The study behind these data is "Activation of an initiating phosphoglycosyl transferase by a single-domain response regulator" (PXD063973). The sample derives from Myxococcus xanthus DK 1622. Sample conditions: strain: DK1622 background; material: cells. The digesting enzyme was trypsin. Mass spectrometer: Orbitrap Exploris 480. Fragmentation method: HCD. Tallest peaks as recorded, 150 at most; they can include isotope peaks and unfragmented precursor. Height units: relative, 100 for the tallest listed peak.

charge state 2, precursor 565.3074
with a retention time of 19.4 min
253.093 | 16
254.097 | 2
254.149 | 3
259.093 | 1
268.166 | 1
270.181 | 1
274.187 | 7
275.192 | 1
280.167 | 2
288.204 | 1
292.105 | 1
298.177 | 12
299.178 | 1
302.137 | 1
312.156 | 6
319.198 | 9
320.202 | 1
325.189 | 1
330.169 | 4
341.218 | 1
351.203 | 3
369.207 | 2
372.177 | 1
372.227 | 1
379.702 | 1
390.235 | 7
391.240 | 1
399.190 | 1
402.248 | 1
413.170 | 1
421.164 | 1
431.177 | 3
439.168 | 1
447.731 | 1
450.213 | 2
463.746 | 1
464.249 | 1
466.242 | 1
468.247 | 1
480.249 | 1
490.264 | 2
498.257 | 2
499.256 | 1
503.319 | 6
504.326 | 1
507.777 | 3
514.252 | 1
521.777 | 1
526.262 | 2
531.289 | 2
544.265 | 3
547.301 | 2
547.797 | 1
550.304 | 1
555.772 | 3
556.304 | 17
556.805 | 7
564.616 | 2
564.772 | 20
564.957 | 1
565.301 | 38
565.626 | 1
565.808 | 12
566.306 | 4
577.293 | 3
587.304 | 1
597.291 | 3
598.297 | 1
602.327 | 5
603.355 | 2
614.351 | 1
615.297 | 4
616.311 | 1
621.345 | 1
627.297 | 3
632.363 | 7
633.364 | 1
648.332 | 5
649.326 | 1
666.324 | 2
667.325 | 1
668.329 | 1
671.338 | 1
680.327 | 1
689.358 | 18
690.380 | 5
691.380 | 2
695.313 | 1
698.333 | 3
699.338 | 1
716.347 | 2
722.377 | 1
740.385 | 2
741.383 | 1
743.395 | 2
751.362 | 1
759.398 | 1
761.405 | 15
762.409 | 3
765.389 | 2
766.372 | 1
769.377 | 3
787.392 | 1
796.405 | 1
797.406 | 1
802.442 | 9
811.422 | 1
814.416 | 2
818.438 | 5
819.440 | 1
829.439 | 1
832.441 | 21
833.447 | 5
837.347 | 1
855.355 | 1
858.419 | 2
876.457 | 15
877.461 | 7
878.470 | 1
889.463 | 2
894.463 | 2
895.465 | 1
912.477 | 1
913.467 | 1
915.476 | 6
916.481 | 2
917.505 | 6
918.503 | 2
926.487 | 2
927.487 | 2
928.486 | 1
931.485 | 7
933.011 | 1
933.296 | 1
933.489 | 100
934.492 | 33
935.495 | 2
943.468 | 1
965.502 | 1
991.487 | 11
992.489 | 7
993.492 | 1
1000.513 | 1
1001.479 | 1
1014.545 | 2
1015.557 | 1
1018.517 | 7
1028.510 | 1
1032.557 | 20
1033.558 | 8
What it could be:
1) PVTAEELATAK (confident)
Elemental formula: C49H84N12O18; Monoisotopic mass: 1128.6027 Da; Cleavages seen: 9 of 10; Protein: Peptidase, M16 (Pitrilysin) family (MXAN_1141, Q1DD72); Position in protein: 397-407; Stretches of unproven order: A10-K11
Fragment matches:
y3: 319.20
y4: 390.24
y5: 503.32
y6: 632.36
y7: 761.41
y8: 832.44
y9: 933.49
y10: 1032.56
b3: 298.18
b5: 498.26
b6: 627.30
b7: 740.39
b8: 811.42
b9: 912.48
y4-H2O: 372.23
y6-H2O: 614.35
y7-H2O: 743.40
y9-H2O: 915.48
y10-H2O: 1014.55
y10-H2O²⁺: 507.78
b3-H2O: 280.17
b4-H2O: 351.20
b5-H2O: 480.25
b7-H2O: 722.38
b9-H2O: 894.46
b10-H2O: 965.50
a3: 270.18
prec-H2O²⁺: 556.30
int(EE): 259.09
int(TAE): 302.14
int(EEL): 372.18
int(TAEE): 431.18
b3 isotope: 299.18
y3 isotope: 320.20
y4 isotope: 391.24
b5 isotope: 499.26
y5 isotope: 504.33
prec-H2O²⁺ isotope: 556.81
y6 isotope: 633.36
b7 isotope: 741.38
y7 isotope: 762.41
y8 isotope: 833.45
b9-H2O isotope: 895.47
y9-H2O isotope: 916.48
y9 isotope: 934.49
y9 2nd isotope: 935.50
y10 isotope: 1033.56